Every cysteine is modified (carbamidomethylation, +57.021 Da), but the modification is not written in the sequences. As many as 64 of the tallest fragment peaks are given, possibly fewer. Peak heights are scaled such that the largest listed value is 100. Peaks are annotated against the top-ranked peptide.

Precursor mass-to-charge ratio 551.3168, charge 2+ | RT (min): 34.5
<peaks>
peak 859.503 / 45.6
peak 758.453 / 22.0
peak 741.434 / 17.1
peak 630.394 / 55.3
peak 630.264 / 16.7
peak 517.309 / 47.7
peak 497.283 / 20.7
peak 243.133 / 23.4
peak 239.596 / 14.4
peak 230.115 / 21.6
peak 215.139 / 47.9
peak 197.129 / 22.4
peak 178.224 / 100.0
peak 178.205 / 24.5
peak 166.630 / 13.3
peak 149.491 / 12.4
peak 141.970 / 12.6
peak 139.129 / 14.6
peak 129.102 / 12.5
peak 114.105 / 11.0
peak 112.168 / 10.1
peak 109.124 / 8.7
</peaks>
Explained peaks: y3 +K[GG]QK (517.309), y4 +I (630.394), y5 +Q (758.453), y6 +T (859.503), b2 +EL (243.133), y1-H2O (129.102), a2 (215.139), internal-TQ (230.115)
Top candidate: ELTQIK[GG]QK
Confidence: 0.90
Runners-up: ELTQIKQK[GG] (0.05)
The doubt is over which residue is modified.
Modifications: a diglycine remnant of ubiquitin on K6
Chemical formula: C47H84N14O16
Error: +0.1 ppm
Bonds covered: 4 of 7
Neutral mass: 1100.619 Da
Order not fixed by the main ion series: E1-L2, K6-K8

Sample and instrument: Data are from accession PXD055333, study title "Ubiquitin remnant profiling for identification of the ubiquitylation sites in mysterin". The analysed material came from Homo sapiens. The sample: strain: HEK293T; material: cells; genotype: mysterin RING finger and ATPase mutant (H4014N/K2426A/K2775A) overexpression; extract: K-ε-GG ubiquitin remnant peptide enrichment. The peptides result from digestion with trypsin. The mass spectrometer used was Orbitrap Fusion Lumos, with HCD as the fragmentation method.